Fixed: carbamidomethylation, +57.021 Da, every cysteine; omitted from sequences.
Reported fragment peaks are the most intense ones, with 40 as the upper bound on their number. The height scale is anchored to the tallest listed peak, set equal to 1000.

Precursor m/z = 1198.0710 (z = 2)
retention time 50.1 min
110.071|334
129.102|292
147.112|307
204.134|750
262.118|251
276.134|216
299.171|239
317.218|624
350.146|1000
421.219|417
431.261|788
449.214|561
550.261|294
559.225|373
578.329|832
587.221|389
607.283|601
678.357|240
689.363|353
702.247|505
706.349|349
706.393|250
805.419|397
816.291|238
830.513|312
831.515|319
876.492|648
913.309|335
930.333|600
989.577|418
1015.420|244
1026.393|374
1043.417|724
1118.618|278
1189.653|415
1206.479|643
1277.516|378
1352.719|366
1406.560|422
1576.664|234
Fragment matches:
110.071 H immonium
129.102 y1-H2O
147.112 y1
204.134 y2
262.118 int(FN)
276.134 int(QF)
299.171 int(GLQ)
317.218 y3
431.261 y4
559.225 a5
578.329 y5
587.221 b5
689.363 y6-NH3
702.247 b6
706.393 y6
816.291 b7
876.492 y8
913.309 b8-NH3
930.333 b8
989.577 y9
1015.420 a9
1026.393 b9-NH3
1043.417 b9
1118.618 y10
1189.653 y11
1206.479 b10
1277.516 b11
1352.719 y12
1406.560 b12
1576.664 b14
Peptide matches: {"GW[Trp->Kynurenin]DSHDNNLYAELGLQFNLGK": "probable"}
Chemical formula: C106H155N29O35
Monoisotopic mass: 2394.1240 Da
Mass error: +1.4 ppm
Backbone bonds with an ion: 16 of 20
Order not fixed by the main ion series: G1-H5

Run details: Organism of origin: Prevotella intermedia ATCC 25611 = DSM 20706. Experimental condition: strain: ATCC 25611; medium: brain-heart infusion and tryptic soy broth with hemin, vitamin K and cysteine; time: 24 h growth. Enzyme: trypsin. Analysis was carried out on Orbitrap Fusion Lumos.